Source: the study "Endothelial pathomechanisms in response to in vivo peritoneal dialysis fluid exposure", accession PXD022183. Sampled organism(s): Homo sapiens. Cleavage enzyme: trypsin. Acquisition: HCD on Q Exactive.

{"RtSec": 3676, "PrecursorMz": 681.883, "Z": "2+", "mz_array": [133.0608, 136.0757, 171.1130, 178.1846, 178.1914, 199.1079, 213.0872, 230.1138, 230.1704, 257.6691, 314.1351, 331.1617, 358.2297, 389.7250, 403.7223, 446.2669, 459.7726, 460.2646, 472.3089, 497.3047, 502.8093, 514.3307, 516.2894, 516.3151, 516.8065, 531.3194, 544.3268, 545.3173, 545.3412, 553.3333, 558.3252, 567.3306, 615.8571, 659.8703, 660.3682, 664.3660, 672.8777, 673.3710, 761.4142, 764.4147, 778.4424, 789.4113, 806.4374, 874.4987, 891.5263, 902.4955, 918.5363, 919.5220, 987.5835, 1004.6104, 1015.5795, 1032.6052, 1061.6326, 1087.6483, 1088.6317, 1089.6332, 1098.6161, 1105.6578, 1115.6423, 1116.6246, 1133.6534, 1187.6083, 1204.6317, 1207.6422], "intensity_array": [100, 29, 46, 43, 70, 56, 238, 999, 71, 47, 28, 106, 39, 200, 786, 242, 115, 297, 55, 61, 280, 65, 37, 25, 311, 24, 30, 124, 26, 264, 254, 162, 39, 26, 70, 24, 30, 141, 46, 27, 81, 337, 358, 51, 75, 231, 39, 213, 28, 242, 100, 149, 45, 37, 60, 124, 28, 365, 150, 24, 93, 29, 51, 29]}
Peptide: (+229.16)-QRYEILTPN
Probability correct: 0.99
Modifications: a TMT 6/10/11-plex tag on the N-terminus; Theoretical neutral mass: 1361.7506 Da; Cleavages seen: 7 of 8; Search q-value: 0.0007; Residues whose order the peaks leave open: Y3-E4
Fragment annotation:
* 133.0608 = y1
* 230.1138 = y2
* 331.1617 = y3
* 358.2297 = b1
* 514.3307 = b2
* 806.4374 = b4
* 403.7223 = b4^2+
* 919.5220 = b5
* 460.2646 = b5^2+
* 1032.6052 = b6
* 516.8065 = b6^2+
* 1133.6534 = b7
* 567.3306 = b7^2+
* 615.8571 = b8^2+
* 213.0872 = y2-17
* 314.1351 = y3-17
* 497.3047 = b2-17
* 660.3682 = b3-17
* 789.4113 = b4-17
* 902.4955 = b5-17
* 1015.5795 = b6-17
* 1115.6423 = b7-18
* 1116.6246 = b7-17
* 558.3252 = b7-18^2+
* 778.4424 = a4
* 891.5263 = a5
* 1004.6104 = a6
* 1105.6578 = a7
* 672.8777 = precursor-18^2+
* 673.3710 = precursor-17^2+
* 171.1130 = internal TP-28
* 199.1079 = internal TP
* 136.0757 = Y immonium
* 230.1704 = cleaved tag